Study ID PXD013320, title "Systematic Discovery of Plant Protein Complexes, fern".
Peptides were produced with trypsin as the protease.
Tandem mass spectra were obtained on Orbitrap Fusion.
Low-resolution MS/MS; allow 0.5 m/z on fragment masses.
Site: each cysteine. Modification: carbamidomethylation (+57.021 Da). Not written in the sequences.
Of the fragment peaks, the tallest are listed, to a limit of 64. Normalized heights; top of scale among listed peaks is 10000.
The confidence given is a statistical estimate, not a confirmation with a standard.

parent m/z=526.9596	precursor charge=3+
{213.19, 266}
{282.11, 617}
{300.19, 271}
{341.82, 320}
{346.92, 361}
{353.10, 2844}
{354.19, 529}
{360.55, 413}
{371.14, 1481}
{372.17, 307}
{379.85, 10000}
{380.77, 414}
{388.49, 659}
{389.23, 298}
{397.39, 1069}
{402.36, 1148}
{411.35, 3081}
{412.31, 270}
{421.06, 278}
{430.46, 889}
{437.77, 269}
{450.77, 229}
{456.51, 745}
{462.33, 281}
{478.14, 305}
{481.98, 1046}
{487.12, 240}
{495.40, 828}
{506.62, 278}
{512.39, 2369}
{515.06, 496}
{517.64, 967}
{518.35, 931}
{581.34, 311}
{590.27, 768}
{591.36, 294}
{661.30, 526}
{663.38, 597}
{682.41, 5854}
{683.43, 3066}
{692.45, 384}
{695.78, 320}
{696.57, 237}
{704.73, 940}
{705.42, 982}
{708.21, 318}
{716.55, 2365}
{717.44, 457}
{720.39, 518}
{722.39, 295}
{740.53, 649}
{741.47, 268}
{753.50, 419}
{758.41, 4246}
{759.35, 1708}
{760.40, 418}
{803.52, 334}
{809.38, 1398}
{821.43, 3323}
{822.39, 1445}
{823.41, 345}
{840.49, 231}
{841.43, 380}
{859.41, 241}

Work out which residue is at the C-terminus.
Lysine, symbol K.

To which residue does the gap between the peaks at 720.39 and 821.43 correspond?
The interval measures 101.04 and matches threonine (T), residue mass 101.05.

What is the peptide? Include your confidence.
VALHIWTPAQDISK (confident)

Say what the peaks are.
371.14 y7-17^2 or y7-18^2 | 379.85 y7^2 | 402.36 b7-18^2 | 411.35 b7^2 | 430.46 y8^2 | 462.33 y4 | 495.40 b9^2 | 590.27 y5 | 591.36 y5 iso1 | 661.30 y6 | 704.73 y12^2 | 720.39 b6 | 758.41 y7 | 759.35 y7 iso1 | 821.43 b7 | 822.39 b7 iso1 | 859.41 y8